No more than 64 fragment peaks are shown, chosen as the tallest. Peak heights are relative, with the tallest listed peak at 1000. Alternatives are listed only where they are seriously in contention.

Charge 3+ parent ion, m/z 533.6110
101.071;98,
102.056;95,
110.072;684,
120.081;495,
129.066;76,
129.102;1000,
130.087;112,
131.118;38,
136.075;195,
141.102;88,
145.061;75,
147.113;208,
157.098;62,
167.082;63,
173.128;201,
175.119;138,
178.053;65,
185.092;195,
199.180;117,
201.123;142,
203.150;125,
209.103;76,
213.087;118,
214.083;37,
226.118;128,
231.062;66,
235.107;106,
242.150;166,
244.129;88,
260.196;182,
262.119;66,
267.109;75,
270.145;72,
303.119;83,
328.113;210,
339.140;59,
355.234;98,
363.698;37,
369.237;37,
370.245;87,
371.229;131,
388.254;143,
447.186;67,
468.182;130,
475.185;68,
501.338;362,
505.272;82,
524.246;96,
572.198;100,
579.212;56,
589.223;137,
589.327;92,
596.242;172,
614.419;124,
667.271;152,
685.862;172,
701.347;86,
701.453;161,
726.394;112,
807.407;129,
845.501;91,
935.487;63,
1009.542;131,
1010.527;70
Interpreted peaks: 101.071 (immonium Q) | 102.056 (immonium E) | 110.072 (immonium H) | 129.102 (y1-H2O) | 130.087 (y1-NH3) | 147.113 (y1) | 260.196 (y2) | 339.140 (b3) | 355.234 (internal-ILQ) | 370.245 (y3-H2O) | 371.229 (y3-NH3) | 388.254 (y3) | 468.182 (b4) | 501.338 (y4) | 579.212 (b5-NH3) | 596.242 (b5) | 614.419 (y5) | 667.271 (b6) | 701.453 (y6) | 845.501 (y8)
Top hit: NSHEQASGSSILQLK
Reliability: 0.99
Other contenders: n/a
Modifications: none
Elemental formula: C66H111N21O25
Calculated monoisotopic mass: 1597.8060 Da
Bond coverage: 11 of 14
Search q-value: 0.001
Observed mass: 1597.811 Da

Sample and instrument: The sample under study is from Sus scrofa domesticus. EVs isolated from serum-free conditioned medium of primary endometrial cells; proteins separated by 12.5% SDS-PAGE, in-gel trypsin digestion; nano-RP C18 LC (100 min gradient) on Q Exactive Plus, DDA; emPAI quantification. Cleavage enzyme: trypsin.